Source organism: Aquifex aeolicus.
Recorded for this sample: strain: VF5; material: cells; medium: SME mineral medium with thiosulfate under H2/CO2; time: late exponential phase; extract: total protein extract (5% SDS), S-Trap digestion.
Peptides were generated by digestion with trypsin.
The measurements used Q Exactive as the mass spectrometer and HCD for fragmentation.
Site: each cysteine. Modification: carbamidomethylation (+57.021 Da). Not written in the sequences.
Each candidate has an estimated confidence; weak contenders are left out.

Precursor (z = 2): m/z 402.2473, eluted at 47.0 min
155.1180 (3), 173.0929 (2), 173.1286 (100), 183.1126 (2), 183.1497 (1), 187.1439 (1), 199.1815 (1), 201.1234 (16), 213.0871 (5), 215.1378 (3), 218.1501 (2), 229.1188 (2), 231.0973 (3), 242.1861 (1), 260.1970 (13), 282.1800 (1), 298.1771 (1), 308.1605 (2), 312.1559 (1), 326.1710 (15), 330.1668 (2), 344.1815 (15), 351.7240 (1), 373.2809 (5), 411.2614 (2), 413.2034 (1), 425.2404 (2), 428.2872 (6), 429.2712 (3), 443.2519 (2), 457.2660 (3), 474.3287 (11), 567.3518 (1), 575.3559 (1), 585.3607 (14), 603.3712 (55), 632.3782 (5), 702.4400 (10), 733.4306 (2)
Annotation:
- y2 +IK, 260.20
- y3 +L, 373.28
- y4 +T, 474.33
- y5 +E, 603.37
- y6 +V, 702.44
- y6^2, 351.72
- b2 +TV, 201.12
- b3 +E, 330.17
- y2-H2O, 242.19
- y5-H2O, 585.36
- b2-H2O, 183.11
- b3-H2O, 312.16
- b4-H2O, 413.20
- a2, 173.13
- int. TL-CO, 187.14
- int. ET-H2O, 213.09
- int. TL, 215.14
- int. VE, 229.12
- int. ET, 231.10
- int. ETL-H2O, 326.17
- int. ETL, 344.18
- int. VETL, 443.25
- int. ETLI, 457.27
Candidate: TVETLIK - 99%
Modifications: none
Chemical formula: C36H66N8O12
Calculated monoisotopic mass: 802.4800 Da
Bonds covered: 5 of 6